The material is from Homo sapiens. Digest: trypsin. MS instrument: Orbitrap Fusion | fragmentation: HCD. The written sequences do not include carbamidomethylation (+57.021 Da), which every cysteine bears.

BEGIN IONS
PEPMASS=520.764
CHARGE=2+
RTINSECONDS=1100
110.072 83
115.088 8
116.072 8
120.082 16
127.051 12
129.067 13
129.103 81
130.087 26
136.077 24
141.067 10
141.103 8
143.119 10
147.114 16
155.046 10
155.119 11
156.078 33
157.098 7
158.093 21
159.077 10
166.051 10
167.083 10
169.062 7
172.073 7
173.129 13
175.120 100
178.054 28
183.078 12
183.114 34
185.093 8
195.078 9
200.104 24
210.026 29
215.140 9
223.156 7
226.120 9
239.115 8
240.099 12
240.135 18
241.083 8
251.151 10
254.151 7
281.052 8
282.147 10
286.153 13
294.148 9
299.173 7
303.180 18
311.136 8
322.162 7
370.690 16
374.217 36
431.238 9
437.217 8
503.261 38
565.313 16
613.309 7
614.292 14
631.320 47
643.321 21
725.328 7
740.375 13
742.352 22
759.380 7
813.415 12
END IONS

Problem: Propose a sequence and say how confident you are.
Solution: [-17.0265]-QVAQQEAQR (99%)

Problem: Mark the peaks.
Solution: 158.093 = y1-NH3; 175.120 = y1; 183.114 = a2; 254.151 = a3; 282.147 = b3; 286.153 = y2-NH3; 299.173 = VAQ internal; 303.180 = y2; 374.217 = y3; 503.261 = y4; 613.309 = y5-H2O; 614.292 = y5-NH3; 631.320 = y5; 742.352 = y6-NH3; 759.380 = y6

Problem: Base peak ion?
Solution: m/z 175.120 is y1: the last residue (R), charge 1+.

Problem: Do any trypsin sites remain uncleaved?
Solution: No.

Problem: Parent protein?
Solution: Prohibitin-2 (PHB2, Q99623), residues 201 to 209.